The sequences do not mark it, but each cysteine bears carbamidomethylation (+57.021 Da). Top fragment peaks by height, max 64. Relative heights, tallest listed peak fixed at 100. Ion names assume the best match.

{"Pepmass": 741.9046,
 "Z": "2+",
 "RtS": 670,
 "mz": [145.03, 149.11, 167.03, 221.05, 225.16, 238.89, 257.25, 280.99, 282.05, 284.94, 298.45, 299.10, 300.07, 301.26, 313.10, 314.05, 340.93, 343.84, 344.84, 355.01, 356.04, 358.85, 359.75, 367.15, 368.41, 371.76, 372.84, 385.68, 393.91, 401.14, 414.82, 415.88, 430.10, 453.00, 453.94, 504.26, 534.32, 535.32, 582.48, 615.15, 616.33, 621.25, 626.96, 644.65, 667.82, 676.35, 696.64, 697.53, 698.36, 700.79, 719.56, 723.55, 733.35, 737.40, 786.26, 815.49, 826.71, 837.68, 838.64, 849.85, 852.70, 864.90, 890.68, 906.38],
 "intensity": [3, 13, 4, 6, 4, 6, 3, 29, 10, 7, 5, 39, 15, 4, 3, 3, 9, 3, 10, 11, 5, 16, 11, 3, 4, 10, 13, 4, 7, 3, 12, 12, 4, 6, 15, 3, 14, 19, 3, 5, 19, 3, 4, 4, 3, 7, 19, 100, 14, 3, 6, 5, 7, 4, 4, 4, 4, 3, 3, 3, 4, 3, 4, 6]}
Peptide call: not identified

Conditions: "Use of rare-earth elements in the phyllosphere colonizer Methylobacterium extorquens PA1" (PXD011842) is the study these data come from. Species: Methylorubrum extorquens PA1. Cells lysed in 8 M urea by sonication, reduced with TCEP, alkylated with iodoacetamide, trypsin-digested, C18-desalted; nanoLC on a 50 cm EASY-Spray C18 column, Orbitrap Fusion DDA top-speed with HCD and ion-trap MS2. Experimental condition: strain: PA1; material: bacterial cells; setting: in planta (Arabidopsis thaliana phyllosphere). The sample was digested using trypsin. Acquisition details: instrument Orbitrap Fusion, fragmentation HCD. Fragments were measured at unit resolution, so match them within 0.5 m/z.